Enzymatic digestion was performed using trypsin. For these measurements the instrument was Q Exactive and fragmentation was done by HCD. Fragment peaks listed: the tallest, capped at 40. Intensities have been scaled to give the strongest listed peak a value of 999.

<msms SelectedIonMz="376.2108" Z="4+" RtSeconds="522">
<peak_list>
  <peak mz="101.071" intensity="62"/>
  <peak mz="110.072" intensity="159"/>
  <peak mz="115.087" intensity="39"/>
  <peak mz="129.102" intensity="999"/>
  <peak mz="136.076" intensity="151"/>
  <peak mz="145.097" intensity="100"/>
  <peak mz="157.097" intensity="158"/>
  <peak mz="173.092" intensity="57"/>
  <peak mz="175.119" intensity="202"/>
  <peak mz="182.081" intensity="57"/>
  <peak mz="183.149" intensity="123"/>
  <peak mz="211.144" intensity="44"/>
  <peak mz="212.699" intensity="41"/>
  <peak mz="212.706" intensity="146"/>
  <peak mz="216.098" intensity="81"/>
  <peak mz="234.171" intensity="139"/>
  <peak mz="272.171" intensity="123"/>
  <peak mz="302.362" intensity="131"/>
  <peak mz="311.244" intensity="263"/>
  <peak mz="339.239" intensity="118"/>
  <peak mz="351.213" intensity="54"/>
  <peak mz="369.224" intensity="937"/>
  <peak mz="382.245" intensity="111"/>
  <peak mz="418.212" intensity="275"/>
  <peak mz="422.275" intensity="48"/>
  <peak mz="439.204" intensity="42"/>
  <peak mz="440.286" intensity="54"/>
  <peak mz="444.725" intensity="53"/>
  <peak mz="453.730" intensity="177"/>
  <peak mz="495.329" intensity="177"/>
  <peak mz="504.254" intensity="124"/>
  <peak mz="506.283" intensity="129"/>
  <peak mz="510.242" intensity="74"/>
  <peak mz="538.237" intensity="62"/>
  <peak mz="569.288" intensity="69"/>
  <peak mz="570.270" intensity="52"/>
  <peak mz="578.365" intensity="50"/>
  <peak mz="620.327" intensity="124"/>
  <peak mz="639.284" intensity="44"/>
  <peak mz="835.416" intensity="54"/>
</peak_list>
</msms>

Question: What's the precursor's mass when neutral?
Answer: 1500.814 Da = 4 × (m/z − 1.00728).

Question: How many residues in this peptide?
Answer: 14 residues long.

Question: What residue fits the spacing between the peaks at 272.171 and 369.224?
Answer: The gap is 97.053, which matches proline (P), residue mass 97.053.

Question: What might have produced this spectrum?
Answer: GVKPITASQNHPPR
Posterior probability: 0.99

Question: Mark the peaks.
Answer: {"Imm-Q": 101.07, "Imm-H": 110.07, "a2": 129.10, "internal TA-CO": 145.10, "b2": 157.10, "internal TA": 173.09, "y1": 175.12, "internal PI-CO": 183.15, "internal PI": 211.14, "internal SQ": 216.10, "y2": 272.17, "internal KPI": 339.24, "y3-H2O": 351.21, "y3": 369.22, "b4": 382.25, "y7^2": 418.21, "internal KPIT": 440.29, "y8-H2O^2": 444.73, "y8^2": 453.73, "b5": 495.33, "y9^2": 504.25, "y4": 506.28, "b6-H2O": 578.37, "y5": 620.33, "y7": 835.42}

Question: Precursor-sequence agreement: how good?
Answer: The m/z calculates to 376.2113, so the error is -1.3 ppm.

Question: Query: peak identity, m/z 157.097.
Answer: m/z 157.097 = b2; the first 2 residues (GV), charge 1+.

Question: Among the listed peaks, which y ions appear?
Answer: y1, y2, y3, y4, y5, y7, y8 and y9.

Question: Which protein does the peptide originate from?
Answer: Lytic murein transglycosylase B (mltB, A0A4Q5N8K2), residues 274 to 287; the same sequence is also encoded elsewhere (other genes: 1).